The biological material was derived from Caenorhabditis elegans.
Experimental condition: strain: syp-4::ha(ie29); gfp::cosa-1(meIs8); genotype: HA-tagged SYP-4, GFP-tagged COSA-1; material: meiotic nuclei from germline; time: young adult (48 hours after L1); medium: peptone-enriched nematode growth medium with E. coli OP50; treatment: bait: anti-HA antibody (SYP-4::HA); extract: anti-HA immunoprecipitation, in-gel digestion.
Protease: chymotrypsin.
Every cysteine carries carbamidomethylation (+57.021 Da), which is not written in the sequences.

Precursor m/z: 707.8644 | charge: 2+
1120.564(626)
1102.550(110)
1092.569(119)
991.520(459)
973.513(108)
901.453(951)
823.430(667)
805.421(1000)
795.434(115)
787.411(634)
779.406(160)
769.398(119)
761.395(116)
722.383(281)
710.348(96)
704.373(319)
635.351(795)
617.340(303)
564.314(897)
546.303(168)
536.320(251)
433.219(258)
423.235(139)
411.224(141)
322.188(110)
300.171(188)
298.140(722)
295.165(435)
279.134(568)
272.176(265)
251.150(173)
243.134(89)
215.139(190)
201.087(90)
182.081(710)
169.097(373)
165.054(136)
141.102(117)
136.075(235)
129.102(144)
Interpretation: EAIHIASTPAELY (99%)
Intensity explained: 74%; Bonds covered: 8 of 12; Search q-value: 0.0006; Source protein: V-type proton ATPase subunit (vha-16, Q95YD5); Residues: 136-148; Precursor neutral mass: 1413.714 Da; Specificity: one end was not made by the enzyme
Peak identities: 805.421 [b8-H2O], 564.314 [b5], 635.351 [b6], 298.140 [PAE internal], 182.081 [y1], 823.430 [b8], 1120.564 [b11], 991.520 [b10], 295.165 [y2], 169.097 [PA internal], 704.373 [b7-H2O], 617.340 [b6-H2O], 722.383 [b7], 433.219 [b4-H2O], 536.320 [a5], 136.075 [imm(Y)], 215.139 [EL-CO internal], 251.150 [IH internal], 546.303 [b5-H2O], 411.224 [PAEL internal], 1092.569 [a11], 141.102 [PA-CO internal], 795.434 [a8], 322.188 [AIH internal], 1102.550 [b11-H2O], 973.513 [b10-H2O], 201.087 [b2], 243.134 [EL internal]